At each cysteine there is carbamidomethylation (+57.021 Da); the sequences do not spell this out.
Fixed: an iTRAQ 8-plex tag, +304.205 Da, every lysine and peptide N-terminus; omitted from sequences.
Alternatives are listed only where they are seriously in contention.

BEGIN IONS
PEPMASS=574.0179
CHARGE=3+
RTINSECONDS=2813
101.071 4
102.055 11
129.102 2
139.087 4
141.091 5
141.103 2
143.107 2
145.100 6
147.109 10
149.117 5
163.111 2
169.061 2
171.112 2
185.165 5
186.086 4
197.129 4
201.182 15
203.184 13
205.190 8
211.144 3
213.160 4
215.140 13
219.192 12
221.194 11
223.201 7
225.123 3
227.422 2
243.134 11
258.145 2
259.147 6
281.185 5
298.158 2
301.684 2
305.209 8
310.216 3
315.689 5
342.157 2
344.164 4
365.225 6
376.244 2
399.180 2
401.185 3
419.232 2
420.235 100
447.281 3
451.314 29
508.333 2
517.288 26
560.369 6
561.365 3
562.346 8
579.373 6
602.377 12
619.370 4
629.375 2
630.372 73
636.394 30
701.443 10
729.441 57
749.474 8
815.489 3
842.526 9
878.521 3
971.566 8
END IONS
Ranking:
#1 DPLVIELGQK, probability 99%
Modifications: only the fixed ones | Elemental formula: C64[13C]14H134N18[15N]2O22 | Share of listed intensity explained: 72% | Bond coverage: 9 of 9 | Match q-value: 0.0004 | Measured neutral mass: 1719.032 Da
Peak identities: 451.314 y1 +K, 579.373 y2 +Q, 636.394 y3 +G, 749.474 y4 +L, 878.521 y5 +E, 602.377 y8(2+) +LVI, 420.235 b1 +D, 517.288 b2 +P, 630.372 b3 +L, 729.441 b4 +V, 842.526 b5 +I, 971.566 b6 +E, 561.365 y2-H2O, 562.346 y2-NH3, 619.370 y3-NH3, 701.443 a4, 171.112 internal LG, 185.165 internal LV-CO, 186.086 internal GQ, 211.144 internal PL, 213.160 internal LV, 215.140 internal IE-CO, 225.123 internal IE-H2O, 243.134 internal IE, 101.071 imm(Q), 102.055 imm(E), 305.209 cleaved tag

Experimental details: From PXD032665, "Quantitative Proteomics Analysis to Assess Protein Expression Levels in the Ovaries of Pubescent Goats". The biological source of the sample is Capra hircus. Peptides were generated by digestion with trypsin. Note that the instrument was Q Exactive HF.